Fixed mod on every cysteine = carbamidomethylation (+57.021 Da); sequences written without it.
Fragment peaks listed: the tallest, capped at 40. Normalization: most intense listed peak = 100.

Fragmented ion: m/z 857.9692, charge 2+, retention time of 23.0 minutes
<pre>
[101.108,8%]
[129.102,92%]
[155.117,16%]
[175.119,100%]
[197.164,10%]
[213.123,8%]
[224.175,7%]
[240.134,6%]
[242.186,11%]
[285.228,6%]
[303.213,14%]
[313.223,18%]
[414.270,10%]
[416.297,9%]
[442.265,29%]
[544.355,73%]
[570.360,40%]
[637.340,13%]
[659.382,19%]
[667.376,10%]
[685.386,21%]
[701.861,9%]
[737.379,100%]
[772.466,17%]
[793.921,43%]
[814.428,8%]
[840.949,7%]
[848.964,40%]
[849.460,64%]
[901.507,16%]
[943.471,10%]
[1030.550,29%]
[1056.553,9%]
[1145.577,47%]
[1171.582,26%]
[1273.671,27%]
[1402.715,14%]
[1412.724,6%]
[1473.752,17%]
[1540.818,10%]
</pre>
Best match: KIAEKDEEIDQLKR 50%; else KIAEKDEELDQLKR 50%
Precursor neutral mass: 1713.924 Da
Interpreted peaks (first sequence): 175.119: y1+; 303.213: y2+; 416.297: y3+; 544.355: y4+; 659.382: y5+; 772.466: y6+; 901.507: y7+; 1030.550: y8+; 1145.577: y9+; 1273.671: y10+; 637.340: y10++; 1402.715: y11+; 701.861: y11++; 1473.752: y12+; 737.379: y12++; 793.921: y13++; 242.186: b2+; 313.223: b3+; 442.265: b4+; 570.360: b5+; 685.386: b6+; 814.428: b7+; 943.471: b8+; 1056.553: b9+; 1171.582: b10+; 1412.724: b12+; 1540.818: b13+; 224.175: b2-H2O+; 667.376: b6-H2O+; 101.108: a1+; 285.228: a3+; 414.270: a4+; 848.964: prec-H2O++; 849.460: prec-NH3++

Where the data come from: In terms of species, the sample is from Homo sapiens. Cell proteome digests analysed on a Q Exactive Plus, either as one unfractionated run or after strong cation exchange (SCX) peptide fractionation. Experimental condition: method: strong cation exchange fractionation; extract: strong cation exchange peptide fraction; fraction: SCX fraction 5. Digested with trypsin. Fragmentation was carried out by HCD.